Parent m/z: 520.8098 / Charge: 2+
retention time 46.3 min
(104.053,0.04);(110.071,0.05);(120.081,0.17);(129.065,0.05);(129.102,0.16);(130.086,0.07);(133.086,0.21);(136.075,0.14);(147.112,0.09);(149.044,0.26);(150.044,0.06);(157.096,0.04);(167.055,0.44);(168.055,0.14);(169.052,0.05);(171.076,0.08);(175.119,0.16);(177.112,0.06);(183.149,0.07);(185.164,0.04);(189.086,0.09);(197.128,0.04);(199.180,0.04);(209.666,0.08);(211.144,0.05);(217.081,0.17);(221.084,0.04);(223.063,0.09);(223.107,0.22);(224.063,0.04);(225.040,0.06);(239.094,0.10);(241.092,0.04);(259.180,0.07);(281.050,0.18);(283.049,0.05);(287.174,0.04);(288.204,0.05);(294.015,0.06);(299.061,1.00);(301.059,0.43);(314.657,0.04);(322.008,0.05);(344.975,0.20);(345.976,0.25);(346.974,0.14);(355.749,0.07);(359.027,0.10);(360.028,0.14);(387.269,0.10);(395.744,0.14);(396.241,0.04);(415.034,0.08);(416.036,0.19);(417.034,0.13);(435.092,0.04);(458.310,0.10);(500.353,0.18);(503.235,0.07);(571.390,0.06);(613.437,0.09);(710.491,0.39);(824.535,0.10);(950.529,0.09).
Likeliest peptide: TDNPLLVLR
Posterior probability: 0.99
Mods: none | Elemental formula: C46H81N13O14 | Monoisotopic mass: 1039.6026 Da | Precursor error: +2.4 ppm | Observed mass: 1039.605 Da | Order not shown by the fragments: T1-D2
Ions assigned: y1 = 175.119 | a2 = 189.086 | b2 = 217.081 | y2 = 288.204 | y6²⁺ = 355.749 | y3 = 387.269 | y4 = 500.353 | y5 = 613.437 | y6 = 710.491 | y7 = 824.535

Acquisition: The peptides result from digestion with trypsin. Instrument = Q Exactive HF.